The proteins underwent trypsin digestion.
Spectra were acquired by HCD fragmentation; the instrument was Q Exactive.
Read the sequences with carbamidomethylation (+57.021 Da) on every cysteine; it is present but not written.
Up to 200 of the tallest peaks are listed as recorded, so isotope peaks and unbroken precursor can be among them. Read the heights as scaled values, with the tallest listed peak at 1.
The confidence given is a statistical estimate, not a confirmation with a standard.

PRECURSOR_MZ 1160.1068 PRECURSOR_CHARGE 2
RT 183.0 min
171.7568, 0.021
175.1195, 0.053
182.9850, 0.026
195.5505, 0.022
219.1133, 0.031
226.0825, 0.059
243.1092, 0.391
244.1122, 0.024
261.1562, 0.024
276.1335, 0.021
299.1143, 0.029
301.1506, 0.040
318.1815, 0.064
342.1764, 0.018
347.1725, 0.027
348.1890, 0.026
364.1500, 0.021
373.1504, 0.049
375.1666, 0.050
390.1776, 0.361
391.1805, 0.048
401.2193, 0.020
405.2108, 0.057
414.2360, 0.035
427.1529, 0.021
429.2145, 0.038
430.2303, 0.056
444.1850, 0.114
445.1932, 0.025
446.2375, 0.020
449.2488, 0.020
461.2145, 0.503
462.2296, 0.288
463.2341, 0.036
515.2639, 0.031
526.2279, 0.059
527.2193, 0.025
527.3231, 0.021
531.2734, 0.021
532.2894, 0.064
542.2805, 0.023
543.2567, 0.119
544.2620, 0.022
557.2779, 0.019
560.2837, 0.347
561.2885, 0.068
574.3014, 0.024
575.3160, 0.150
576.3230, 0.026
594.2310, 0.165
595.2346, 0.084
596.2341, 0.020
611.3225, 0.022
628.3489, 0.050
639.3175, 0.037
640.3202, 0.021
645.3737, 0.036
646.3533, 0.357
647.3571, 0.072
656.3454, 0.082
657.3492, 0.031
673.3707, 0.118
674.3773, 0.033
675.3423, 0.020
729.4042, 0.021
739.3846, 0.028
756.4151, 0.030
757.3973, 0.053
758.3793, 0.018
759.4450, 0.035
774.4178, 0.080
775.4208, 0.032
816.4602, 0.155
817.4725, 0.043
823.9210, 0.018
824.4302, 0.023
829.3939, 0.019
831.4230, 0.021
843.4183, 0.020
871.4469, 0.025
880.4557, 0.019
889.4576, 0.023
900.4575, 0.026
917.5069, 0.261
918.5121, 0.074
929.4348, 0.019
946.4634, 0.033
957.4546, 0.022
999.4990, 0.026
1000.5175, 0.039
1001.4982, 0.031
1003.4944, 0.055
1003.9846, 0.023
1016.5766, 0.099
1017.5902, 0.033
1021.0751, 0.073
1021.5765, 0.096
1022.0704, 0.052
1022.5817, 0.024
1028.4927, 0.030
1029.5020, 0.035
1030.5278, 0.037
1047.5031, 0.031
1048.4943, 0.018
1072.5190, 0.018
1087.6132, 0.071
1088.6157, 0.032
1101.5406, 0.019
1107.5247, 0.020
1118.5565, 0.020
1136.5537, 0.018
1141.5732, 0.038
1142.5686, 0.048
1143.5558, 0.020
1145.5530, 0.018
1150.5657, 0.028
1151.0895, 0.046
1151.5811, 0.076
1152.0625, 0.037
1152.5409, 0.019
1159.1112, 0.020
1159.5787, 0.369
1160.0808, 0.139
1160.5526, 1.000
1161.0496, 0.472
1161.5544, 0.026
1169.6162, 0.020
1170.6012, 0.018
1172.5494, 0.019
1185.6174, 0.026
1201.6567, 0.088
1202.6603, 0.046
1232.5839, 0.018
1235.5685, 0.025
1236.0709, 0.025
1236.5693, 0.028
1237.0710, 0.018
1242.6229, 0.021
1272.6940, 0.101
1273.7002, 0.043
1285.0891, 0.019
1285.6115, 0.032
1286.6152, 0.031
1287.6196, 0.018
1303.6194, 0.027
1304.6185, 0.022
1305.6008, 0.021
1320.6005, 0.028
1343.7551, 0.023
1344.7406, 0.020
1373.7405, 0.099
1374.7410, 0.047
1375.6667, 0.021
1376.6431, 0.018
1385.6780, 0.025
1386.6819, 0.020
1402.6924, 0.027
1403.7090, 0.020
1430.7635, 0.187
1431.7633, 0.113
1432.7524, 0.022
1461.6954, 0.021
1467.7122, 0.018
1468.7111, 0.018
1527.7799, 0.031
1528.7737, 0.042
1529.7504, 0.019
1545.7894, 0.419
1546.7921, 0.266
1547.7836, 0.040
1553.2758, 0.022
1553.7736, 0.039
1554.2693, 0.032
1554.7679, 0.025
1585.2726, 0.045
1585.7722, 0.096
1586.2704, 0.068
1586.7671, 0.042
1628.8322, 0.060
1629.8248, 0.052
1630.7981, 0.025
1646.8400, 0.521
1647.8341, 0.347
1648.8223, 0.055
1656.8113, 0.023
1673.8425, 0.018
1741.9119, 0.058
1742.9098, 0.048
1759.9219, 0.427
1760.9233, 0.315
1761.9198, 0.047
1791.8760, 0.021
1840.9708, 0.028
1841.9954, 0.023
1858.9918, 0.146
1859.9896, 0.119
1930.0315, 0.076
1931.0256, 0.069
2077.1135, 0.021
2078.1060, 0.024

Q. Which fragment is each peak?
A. 261.1562 is y2, 348.1890 is y3, 405.2108 is y4, 462.2296 is y5, 575.3160 is y6, 646.3533 is y7, 759.4450 is y8, 816.4602 is y9, 917.5069 is y10, 1016.5766 is y11, 1087.6132 is y12, 1201.6567 is y13, 1272.6940 is y14, 1373.7405 is y15, 1430.7635 is y16, 1545.7894 is y17, 1646.8400 is y18, 823.9210 is y18++, 1759.9219 is y19, 1858.9918 is y20, 1930.0315 is y21, 2077.1135 is y22, 243.1092 is b2, 390.1776 is b3, 461.2145 is b4, 560.2837 is b5, 673.3707 is b6, 774.4178 is b7, 946.4634 is b9, 1047.5031 is b10, 1118.5565 is b11, 1232.5839 is b12, 1303.6194 is b13, 1402.6924 is b14, 1673.8425 is b17, 628.3489 is y7-H2O, 1527.7799 is y17-H2O, 1528.7737 is y17-NH3, 1628.8322 is y18-H2O, 1741.9119 is y19-H2O, 226.0825 is b2-NH3, 373.1504 is b3-NH3, 444.1850 is b4-NH3, 543.2567 is b5-NH3, 656.3454 is b6-NH3, 929.4348 is b9-NH3, 1029.5020 is b10-H2O, 1285.6115 is b13-H2O, 1385.6780 is b14-NH3, 532.2894 is a5, 645.3737 is a6, 1151.0895 is prec-H2O++, 1151.5811 is prec-NH3++, 219.1133 is int FA, 276.1335 is int QF, 318.1815 is int FAV, 347.1725 is int QFA, 446.2375 is int QFAV, 244.1122 is b2 isotope, 391.1805 is b3 isotope, 463.2341 is y5 isotope, 544.2620 is b5-NH3 isotope, 561.2885 is b5 isotope, 576.3230 is y6 isotope, 647.3571 is y7 isotope, 657.3492 is b6-NH3 isotope, 674.3773 is b6 isotope, 775.4208 is b7 isotope, 824.4302 is y18++ isotope, 918.5121 is y10 isotope, 1088.6157 is y12 isotope, 1202.6603 is y13 isotope, 1273.7002 is y14 isotope, 1286.6152 is b13-H2O isotope, 1287.6196 is b13-H2O 2nd isotope, 1304.6185 is b13 isotope, 1374.7410 is y15 isotope, 1386.6819 is b14-NH3 isotope, 1431.7633 is y16 isotope, 1546.7921 is y17 isotope, 1547.7836 is y17 2nd isotope, 1629.8248 is y18-H2O isotope, 1647.8341 is y18 isotope, 1742.9098 is y19-H2O isotope, 1760.9233 is y19 isotope, 1761.9198 is y19 2nd isotope, 1859.9896 is y20 isotope, 1931.0256 is y21 isotope, 2078.1060 is y22 isotope

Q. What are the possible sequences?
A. NQFAVLTN[+0.9840]GTANAVTGIALGGSNK
Match confidence: high, 99%

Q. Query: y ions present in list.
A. y2, y3, y4, y5, y6, y7, y8, y9, y10, y11, y12, y13, y14, y15, y16, y17, y18, y19, y20, y21 and y22.